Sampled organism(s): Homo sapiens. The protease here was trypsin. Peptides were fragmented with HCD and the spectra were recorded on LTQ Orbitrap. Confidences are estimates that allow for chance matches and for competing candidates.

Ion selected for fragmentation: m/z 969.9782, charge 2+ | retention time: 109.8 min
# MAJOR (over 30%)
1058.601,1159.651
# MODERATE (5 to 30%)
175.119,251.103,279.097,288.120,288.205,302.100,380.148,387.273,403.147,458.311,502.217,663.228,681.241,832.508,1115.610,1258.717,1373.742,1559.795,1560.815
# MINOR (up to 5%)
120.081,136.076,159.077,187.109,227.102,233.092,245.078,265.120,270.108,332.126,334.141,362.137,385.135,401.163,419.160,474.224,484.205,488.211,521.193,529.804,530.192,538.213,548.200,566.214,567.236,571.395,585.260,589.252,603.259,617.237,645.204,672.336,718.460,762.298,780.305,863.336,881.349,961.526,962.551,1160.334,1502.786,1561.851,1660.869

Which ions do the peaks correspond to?
mz,ion
175.119,y1 +R
288.205,y2 +L
387.273,y3 +V
458.311,y4 +A
571.395,y5 +L
718.460,y6 +F
832.508,y7 +N
1058.601,y9 +PQ[Deamidated]
529.804,y9^2
1159.651,y10 +T
1258.717,y11 +V
1373.742,y12 +D
1502.786,y13 +E
1559.795,y14 +G
1660.869,y15 +T
279.097,b2 +DY
380.148,b3 +T
566.214,b5 +GE
681.241,b6 +D
780.305,b7 +V
881.349,b8 +T
362.137,b3-H2O
419.160,b4-H2O
548.200,b5-H2O
663.228,b6-H2O
762.298,b7-H2O
863.336,b8-H2O
251.103,a2
538.213,a5
159.077,int. TG
227.102,int. PQ[Deamidated]
245.078,int. ED
265.120,int. YT
270.108,int. TGE-H2O
288.120,int. TGE
302.100,int. GED
403.147,int. TGED
672.336,int. PQ[Deamidated]NFLA
120.081,imm F
136.076,imm Y

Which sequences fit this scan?
1. DYTGEDVTPQ[Deamidated]NFLAVLR: high

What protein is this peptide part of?
Legumain (LGMN, Q99538), residues 102 to 118.